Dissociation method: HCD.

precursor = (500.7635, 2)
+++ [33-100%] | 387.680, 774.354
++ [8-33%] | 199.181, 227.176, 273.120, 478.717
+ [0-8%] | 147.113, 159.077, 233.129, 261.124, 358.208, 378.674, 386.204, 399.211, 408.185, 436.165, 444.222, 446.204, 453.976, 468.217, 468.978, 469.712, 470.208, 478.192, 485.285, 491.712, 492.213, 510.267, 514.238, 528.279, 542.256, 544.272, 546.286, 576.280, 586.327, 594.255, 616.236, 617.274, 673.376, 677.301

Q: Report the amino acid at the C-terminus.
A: The residue is arginine (R).

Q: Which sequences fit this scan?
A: ILPYDHSR
Certainty: 0.99

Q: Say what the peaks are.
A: {"399.211": "y3", "514.238": "y4", "677.301": "y5", "774.354": "y6", "387.680": "y6^2", "444.222": "y7^2", "227.176": "b2", "378.674": "y6-H2O^2", "199.181": "a2", "233.129": "internal PY-CO", "261.124": "internal PY"}

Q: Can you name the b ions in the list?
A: b2.